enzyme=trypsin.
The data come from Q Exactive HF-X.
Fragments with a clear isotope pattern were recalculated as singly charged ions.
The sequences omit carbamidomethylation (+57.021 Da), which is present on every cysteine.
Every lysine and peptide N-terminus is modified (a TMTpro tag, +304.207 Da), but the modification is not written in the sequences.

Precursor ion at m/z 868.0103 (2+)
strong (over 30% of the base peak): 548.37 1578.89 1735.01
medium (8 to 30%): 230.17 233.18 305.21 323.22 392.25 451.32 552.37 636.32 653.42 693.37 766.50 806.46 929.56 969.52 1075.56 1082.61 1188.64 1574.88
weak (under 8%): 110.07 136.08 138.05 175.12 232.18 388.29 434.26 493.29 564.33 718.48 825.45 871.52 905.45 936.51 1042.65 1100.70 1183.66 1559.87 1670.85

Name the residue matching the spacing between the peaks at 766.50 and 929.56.
They sit 163.06 apart, and that matches tyrosine (Y) (residue mass 163.06).

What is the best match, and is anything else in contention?
- STAELYLTTK (almost certain, 99%)

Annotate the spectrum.
mz,ion
1735.01,p
969.52,b6
451.32,y1
806.46,b5
693.37,b4
653.42,y3
1082.61,b7
305.21,intact tag
766.50,y4
552.37,y2
929.56,y5
392.25,b1
1183.66,b8
1042.65,y6
136.08,imm Y
564.33,b3
493.29,b2

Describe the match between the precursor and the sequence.
With a calculated m/z of 868.0103, the error comes to 0.0 ppm.